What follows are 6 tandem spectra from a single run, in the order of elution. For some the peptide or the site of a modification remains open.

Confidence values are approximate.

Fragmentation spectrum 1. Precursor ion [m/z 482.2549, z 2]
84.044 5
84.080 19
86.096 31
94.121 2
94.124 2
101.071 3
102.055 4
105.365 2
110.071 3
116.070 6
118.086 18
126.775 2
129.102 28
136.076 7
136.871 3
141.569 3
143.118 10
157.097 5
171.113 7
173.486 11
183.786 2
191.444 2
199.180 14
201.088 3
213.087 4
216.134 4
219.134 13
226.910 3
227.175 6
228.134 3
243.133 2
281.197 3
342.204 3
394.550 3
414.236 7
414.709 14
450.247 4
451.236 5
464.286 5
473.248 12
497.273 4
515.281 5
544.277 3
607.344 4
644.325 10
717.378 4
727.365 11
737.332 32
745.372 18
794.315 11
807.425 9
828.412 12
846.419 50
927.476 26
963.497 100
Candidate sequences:
1) KGLDTETTV	95%
Intensity explained: 58%
Bond coverage: 5 of 8
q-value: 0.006
Measured neutral mass: 962.495 Da
Residues the ladder does not order: K1-D4
Annotated peaks: 118.09 y1; 219.13 y2; 414.24 b4; 515.28 b5; 644.33 b6; 745.37 b7; 846.42 b8; 281.20 b3-H2O; 497.27 b5-H2O; 727.37 b7-H2O; 828.41 b8-H2O; 414.71 b8-H2O++; 717.38 a7; 473.25 precursor-H2O++; 963.50 precursor; 84.04 imm(E-H2O); 84.08 imm(K-NH3); 86.10 imm(L/I); 102.06 imm(E)

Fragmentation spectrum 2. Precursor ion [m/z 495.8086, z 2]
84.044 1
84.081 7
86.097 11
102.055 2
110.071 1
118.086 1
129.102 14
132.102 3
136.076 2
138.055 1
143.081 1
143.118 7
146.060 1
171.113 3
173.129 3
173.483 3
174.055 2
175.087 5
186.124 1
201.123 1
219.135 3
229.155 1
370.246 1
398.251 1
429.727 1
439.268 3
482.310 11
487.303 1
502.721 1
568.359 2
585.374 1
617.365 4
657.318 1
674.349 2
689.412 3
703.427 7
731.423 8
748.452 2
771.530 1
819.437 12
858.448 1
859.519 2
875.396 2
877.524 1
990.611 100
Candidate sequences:
1) GLARLGYKI	80%
Measured neutral mass: 989.603 Da
Annotated peaks: 132.10 y1; 171.11 b2; 398.25 b4; 568.36 b6; 731.42 b7; 859.52 b8; 143.12 a2; 703.43 a7; 990.61 precursor; 84.08 imm(K-NH3); 86.10 imm(L/I); 136.08 imm(Y)

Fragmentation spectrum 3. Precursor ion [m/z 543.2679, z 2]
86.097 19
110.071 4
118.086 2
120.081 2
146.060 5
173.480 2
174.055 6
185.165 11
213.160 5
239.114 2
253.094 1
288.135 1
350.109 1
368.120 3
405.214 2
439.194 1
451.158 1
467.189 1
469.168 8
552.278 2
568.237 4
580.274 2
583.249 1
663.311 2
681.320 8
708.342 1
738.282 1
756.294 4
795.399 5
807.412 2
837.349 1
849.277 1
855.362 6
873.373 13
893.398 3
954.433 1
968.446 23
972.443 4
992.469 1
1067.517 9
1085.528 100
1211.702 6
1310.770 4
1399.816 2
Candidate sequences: not identified
Measured neutral mass: 1084.521 Da

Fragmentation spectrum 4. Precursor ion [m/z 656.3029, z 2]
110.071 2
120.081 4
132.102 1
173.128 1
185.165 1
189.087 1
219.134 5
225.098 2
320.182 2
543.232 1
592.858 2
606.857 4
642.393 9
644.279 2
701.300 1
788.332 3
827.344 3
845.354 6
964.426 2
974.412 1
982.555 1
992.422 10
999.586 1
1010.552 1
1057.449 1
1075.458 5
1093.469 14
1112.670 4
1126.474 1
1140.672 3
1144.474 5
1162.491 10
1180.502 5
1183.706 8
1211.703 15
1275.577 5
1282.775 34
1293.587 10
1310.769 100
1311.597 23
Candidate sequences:
1) HSFGGGTGSGFTSL	99%
Intensity explained: 33%
Bond coverage: 9 of 13
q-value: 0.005
Measured neutral mass: 1310.591 Da
Residues the ladder does not order: H1-S2, F3-G6
Annotated peaks: 132.10 y1; 219.13 y2; 320.18 y3; 225.10 b2; 543.23 b6; 644.28 b7; 701.30 b8; 788.33 b9; 845.35 b10; 992.42 b11; 1093.47 b12; 1180.50 b13; 827.34 b10-H2O; 974.41 b11-H2O; 1075.46 b12-H2O; 1162.49 b13-H2O; 964.43 a11; 1311.60 precursor; 110.07 imm(H); 120.08 imm(F)

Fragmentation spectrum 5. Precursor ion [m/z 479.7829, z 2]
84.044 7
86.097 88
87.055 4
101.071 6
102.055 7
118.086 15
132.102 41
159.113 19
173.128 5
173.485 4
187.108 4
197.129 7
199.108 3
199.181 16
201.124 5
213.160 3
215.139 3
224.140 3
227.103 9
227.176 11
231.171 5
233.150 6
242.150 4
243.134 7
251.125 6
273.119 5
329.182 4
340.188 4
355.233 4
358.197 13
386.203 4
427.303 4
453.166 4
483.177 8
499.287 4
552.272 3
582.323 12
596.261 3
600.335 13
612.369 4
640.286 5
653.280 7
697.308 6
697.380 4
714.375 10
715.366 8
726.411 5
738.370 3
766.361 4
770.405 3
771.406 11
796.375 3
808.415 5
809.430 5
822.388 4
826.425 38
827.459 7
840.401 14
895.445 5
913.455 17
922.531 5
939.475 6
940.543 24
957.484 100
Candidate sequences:
1) LLSGQLNTL	85%
Intensity explained: 34%
Bond coverage: 5 of 8
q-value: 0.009
Measured neutral mass: 957.551 Da
Residues the ladder does not order: S3-Q5
Annotated peaks: 132.10 y1; 233.15 y2; 227.18 b2; 499.29 b5; 612.37 b6; 726.41 b7; 827.46 b8; 215.14 y2-H2O; 329.18 y3-H2O; 714.38 y7-H2O; 715.37 y7-NH3; 199.18 a2; 273.12 internal SGQ; 386.20 internal LSGQ; 84.04 imm(Q-NH3); 86.10 imm(L/I); 87.06 imm(N); 101.07 imm(Q)
Another precursor seems to contribute: QLLTGSPEL, charge 2, m/z 479.27; its peaks: 242.15 b2; 355.23 b3; 358.20 y3; 600.34 b6; 826.43 b8

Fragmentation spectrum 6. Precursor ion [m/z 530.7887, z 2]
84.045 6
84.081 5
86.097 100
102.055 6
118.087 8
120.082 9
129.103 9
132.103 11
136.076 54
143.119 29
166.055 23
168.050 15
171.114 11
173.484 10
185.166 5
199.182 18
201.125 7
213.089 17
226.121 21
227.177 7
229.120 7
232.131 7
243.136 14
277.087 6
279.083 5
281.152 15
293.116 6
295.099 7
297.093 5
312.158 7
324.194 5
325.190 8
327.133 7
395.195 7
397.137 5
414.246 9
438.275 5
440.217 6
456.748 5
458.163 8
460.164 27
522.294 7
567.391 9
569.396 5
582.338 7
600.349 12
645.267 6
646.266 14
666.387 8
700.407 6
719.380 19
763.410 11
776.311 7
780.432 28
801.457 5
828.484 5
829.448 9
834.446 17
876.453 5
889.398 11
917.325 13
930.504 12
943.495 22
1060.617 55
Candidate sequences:
1) EVLPQVYNV	80%
Measured neutral mass: 1059.563 Da
Annotated peaks: 118.09 y1; 232.13 y2; 395.20 y3; 719.38 y6; 229.12 b2; 666.39 b6; 829.45 b7; 943.50 b8; 324.19 b3-H2O; 102.06 a1; 201.13 a2; 801.46 a7; 325.19 internal PQV; 438.28 internal VLPQ; 84.05 imm(E-H2O); 86.10 imm(L/I); 136.08 imm(Y)

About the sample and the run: The sample is from Homo sapiens. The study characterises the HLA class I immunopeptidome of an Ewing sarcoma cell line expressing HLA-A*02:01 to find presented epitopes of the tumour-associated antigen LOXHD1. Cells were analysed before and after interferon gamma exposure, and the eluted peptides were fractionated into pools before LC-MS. The analysis was done without digesting the sample with a protease. Spectra were acquired on Orbitrap Fusion.